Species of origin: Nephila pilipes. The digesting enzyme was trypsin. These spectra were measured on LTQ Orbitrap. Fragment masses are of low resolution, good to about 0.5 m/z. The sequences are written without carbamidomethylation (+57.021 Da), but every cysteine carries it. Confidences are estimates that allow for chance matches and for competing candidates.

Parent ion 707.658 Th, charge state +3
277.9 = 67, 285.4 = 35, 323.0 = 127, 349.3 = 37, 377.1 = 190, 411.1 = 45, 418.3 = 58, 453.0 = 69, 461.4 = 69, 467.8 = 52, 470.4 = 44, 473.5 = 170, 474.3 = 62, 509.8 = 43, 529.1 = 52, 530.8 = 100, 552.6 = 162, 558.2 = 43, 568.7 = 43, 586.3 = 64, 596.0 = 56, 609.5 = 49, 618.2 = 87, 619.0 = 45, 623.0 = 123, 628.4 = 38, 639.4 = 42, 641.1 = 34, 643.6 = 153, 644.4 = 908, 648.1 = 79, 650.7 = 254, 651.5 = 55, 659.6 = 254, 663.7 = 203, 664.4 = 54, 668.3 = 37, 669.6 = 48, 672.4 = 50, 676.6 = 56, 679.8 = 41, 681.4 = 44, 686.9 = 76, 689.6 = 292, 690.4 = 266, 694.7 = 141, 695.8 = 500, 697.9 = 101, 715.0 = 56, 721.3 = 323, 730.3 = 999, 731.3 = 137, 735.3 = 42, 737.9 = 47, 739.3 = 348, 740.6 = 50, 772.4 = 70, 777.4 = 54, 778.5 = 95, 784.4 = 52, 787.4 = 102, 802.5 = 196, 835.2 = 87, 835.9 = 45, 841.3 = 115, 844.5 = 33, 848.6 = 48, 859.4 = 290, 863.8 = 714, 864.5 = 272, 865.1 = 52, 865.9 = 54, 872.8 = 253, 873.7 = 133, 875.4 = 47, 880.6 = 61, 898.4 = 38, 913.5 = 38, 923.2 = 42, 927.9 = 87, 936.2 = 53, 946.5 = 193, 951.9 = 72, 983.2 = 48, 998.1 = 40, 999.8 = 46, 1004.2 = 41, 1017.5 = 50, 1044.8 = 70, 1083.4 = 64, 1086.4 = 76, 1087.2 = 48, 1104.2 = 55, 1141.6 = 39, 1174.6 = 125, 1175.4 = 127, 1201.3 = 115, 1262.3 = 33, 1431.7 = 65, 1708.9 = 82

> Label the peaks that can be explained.
b18-H2O++: 730.3
y6: 644.4
y20-H2O++: 863.8
b18++: 739.3
y9: 859.4
y20++: 872.8
y8: 802.5
y10: 946.5
b4: 377.1
b13++: 552.6
y6++: 323.0
b14: 1175.4
b15-H2O++: 623.0
y9-H2O: 841.3
y18++: 787.4
y18-H2O++: 778.5
b7-NH3: 618.2
y4: 418.3
b9: 777.4
y8-H2O: 784.4
y11: 1017.5
b10: 848.6
b7-NH3 13C: 619.0
y22++: 1004.2
y19++: 844.5

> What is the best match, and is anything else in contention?
GGYVGNSAAANAAASGSAPEADGR (prob. 98%)

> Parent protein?
Major ampullate spidroin 1D variant 1 (MaSp1D1, A0A8X6QZ34), residues 1136 to 1159.

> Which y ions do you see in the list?
y4, y6, y8, y9, y10, y11, y18, y19, y20 and y22.

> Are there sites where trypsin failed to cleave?
Zero missed sites.

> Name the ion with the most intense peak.
m/z 730.3: b18-H2O++, the first 18 residues (GGYVGNSAAANAAASGSA), charge 2+ after loss of water.